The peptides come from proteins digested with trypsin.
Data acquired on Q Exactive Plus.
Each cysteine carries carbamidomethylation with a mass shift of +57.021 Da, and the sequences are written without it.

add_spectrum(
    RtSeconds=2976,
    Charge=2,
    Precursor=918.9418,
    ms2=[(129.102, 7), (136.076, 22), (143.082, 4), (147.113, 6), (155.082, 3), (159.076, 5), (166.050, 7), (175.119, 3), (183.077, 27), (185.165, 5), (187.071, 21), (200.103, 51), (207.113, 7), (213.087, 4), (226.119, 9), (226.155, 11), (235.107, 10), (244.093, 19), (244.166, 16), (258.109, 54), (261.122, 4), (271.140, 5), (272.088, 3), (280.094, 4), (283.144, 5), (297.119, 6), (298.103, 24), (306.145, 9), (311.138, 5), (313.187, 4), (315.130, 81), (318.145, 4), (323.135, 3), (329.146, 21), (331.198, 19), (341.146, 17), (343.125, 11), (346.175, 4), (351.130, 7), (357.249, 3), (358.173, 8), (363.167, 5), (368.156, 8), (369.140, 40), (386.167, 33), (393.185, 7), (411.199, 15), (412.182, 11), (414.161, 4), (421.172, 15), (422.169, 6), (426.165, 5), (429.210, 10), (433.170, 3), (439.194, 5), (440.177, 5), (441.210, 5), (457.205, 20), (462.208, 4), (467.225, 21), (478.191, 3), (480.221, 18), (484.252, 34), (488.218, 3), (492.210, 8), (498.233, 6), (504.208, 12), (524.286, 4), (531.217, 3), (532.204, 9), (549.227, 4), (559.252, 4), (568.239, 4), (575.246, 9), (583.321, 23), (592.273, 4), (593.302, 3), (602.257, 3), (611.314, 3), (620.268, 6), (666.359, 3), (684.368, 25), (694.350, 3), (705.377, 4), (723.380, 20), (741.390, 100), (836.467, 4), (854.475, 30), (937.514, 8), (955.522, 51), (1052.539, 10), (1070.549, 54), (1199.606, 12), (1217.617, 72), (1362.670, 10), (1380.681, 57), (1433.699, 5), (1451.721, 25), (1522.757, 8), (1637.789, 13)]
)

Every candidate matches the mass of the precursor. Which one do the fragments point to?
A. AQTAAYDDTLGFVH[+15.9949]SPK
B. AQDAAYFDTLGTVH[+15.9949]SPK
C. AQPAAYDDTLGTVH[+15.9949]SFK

Selected: B, AQDAAYFDTLGTVH[+15.9949]SPK. The number of matched b and y ions is 7 for A, 20 for B and 3 for C.

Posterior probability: 0.90
Marked peaks:
- y7, 741.390
- b3, 315.130
- y11, 1217.617
- y12, 1380.681
- int(DAA), 258.109
- y10, 1070.549
- y9, 955.522
- b2, 200.103
- b4-NH3, 369.140
- y4, 484.252
- b4, 386.167
- y8, 854.475
- b2-NH3, 183.077
- y6, 684.368
- y13, 1451.721
- b3-NH3, 298.103
- y5, 583.321
- Imm-Y, 136.076
- int(DA), 187.071
- y4-NH3, 467.225
- y7-H2O, 723.380
- b5, 457.205
- y3, 331.198
- int(QD), 244.093
- y2, 244.166
- int(GTVH[+15.9949]), 411.199
- int(DAAY), 421.172
- y15, 1637.789
- y11-H2O, 1199.606
- y2-H2O, 226.155
- y10-H2O, 1052.539
- y12-H2O, 1362.670
- a5, 429.210
- int(AY), 235.107
- int(AAY), 306.145
- b4-H2O, 368.156
- y9-H2O, 937.514
- y14, 1522.757
- a4, 358.173
- y1-H2O, 129.102
- int(AY-CO), 207.113
- b6, 620.268
- y1, 147.113
- b3-H2O, 297.119
- int(YFD), 426.165
- b5-H2O, 439.194
- int(YF-CO), 283.144
- b5-NH3, 440.177
- int(YF), 311.138
- int(GT), 159.076
- int(TVH[+15.9949]S), 441.210
- y13-H2O, 1433.699
- int(AA), 143.082
- y8-H2O, 836.467
- y3-H2O, 313.187
- a6, 592.273
- y6-H2O, 666.359
- b6-H2O, 602.257